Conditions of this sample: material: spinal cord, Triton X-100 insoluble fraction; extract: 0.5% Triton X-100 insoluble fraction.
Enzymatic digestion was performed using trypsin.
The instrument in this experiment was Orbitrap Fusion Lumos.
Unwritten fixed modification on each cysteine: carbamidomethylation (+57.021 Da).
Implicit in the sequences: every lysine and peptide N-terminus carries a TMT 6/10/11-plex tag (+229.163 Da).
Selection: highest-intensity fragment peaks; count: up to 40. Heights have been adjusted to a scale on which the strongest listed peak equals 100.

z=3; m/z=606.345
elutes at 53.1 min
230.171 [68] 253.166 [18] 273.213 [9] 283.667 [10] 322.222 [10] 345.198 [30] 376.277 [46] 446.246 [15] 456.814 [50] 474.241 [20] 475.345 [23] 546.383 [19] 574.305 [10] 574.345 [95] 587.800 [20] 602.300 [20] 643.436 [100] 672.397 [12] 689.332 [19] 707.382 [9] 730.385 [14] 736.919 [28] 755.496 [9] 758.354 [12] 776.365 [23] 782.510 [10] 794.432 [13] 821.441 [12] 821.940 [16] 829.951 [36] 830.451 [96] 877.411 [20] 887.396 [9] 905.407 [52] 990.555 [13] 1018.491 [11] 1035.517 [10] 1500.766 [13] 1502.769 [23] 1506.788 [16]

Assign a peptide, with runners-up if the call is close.
1) DEQSSELRPAVK (99%)

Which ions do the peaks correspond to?
y1 +K (376.28), y2 +V (475.35), y3 +A (546.38), y4 +P (643.44), y4 2+ (322.22), y6 2+ +LR (456.81), y10 2+ (672.40), y11 2+ +E (736.92), b1 +D (345.20), b2 +E (474.24), b3 +Q (602.30), b4 +S (689.33), b5 +S (776.37), b6 +E (905.41), b7 +L (1018.49), b8 2+ +R (587.80), y5-NH3 (782.51), b5-H2O (758.35), b6-H2O (887.40), a2 (446.25), a3 (574.31), a6 (877.41), cleaved tag (230.17)

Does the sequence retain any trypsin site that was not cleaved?
None present.

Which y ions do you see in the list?
y1, y2, y3, y4, y6, y10 and y11.

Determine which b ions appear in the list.
b1, b2, b3, b4, b5, b6, b7 and b8.

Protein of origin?
Myelin protein P0 (Mpz, A0A5F8MPM4), residues 280 to 291.